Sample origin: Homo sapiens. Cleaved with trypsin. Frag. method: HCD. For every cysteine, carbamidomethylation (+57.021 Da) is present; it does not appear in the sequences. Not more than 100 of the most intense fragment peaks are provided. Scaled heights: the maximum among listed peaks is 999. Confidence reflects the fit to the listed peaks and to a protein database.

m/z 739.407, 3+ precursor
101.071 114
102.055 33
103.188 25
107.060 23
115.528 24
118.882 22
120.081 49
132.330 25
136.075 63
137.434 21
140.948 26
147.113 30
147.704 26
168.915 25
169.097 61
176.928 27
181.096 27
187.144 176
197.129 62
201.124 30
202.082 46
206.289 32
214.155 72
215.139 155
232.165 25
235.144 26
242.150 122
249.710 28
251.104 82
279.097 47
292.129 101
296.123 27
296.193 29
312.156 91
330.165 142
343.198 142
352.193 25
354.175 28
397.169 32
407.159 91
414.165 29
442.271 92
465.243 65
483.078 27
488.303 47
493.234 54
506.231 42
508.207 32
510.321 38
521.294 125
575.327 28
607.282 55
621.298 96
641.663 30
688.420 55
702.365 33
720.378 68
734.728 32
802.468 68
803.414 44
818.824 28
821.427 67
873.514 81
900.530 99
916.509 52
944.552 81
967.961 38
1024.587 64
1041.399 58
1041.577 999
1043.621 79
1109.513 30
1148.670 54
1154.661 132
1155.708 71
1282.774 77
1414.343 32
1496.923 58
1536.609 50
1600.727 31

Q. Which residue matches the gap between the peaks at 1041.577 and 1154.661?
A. Peak-to-peak difference 113.084; matches leucine or isoleucine (L/I), residue mass 113.084.

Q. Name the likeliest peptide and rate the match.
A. LTDYQVTLQIPAANLSANRK (firm)

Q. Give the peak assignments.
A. 1041.577 (y10), 187.144 (a2), 215.139 (b2), 330.165 (b3), 343.198 (internal TLQ), 1154.661 (y11), 521.294 (y10++), 242.150 (internal LQ), 101.071 (imm Q), 292.129 (internal YQ), 621.298 (b5), 407.159 (internal DYQ), 312.156 (b3-H2O), 251.104 (internal DY-CO), 214.155 (internal LQ-CO), 802.468 (y7), 136.075 (imm Y), 197.129 (b2-H2O), 169.097 (internal PA), 688.420 (y6), 493.234 (b4), 488.303 (y4), 279.097 (internal DY), 508.207 (internal TDYQ), 147.113 (y1), 201.124 (internal VT), 354.175 (internal PAAN), 575.327 (y5)

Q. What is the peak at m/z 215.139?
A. Assignment for m/z 215.139: b2, i.e. the first 2 residues (LT), charge 1+.

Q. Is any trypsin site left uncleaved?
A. 1 altogether: after R19.

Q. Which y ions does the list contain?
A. y1, y4, y5, y6, y7, y10 and y11.